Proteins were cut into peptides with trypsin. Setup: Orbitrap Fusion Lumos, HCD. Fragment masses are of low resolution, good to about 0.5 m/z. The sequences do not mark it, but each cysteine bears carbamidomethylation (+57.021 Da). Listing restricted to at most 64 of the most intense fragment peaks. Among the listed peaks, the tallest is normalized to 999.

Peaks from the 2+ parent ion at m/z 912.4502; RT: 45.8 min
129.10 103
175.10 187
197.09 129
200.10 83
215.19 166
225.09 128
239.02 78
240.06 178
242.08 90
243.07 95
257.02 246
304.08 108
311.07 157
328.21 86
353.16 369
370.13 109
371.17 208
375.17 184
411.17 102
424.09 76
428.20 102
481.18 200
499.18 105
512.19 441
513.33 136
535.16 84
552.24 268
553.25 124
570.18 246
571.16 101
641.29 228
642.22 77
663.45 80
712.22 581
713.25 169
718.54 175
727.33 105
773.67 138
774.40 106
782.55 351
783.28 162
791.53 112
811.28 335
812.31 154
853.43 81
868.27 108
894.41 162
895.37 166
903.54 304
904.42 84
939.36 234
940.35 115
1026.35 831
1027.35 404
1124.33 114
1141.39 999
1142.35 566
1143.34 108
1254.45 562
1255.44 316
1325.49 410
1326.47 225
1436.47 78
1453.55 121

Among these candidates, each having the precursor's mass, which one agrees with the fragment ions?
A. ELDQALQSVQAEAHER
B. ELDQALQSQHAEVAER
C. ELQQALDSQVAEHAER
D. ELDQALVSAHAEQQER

Answer C: ELQQALDSQVAEHAER. Looking at matched b and y ions, we get 10 for A, 9 for B, 20 for C and 4 for D.

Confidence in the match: 99%
Annotated peaks: y10 1141.39 | y9 1026.35 | y6 712.22 | y10 isotope 1142.35 | y11 1254.45 | y4 512.19 | y12 1325.49 | y9 isotope 1027.35 | b3-H2O 353.16 | y7 811.28 | y11 isotope 1255.44 | p-H2O++ 903.54 | b5-H2O 552.24 | b5 570.18 | y8 939.36 | y5 641.29 | y12 isotope 1326.47 | b3 371.17 | b4-H2O 481.18 | y1 175.10 | y3 375.17 | y6 isotope 713.25 | y7 isotope 812.31 | y4 isotope 513.33 | b2-H2O 225.09 | y13 1453.55 | y8 isotope 940.35 | y14++ 791.53 | b8-NH3 868.27 | y2 304.08 | y13++ 727.33 | b4 499.18 | b5 isotope 571.16 | b2 243.07 | y12++ 663.45 | y13-NH3 1436.47 | y5 isotope 642.22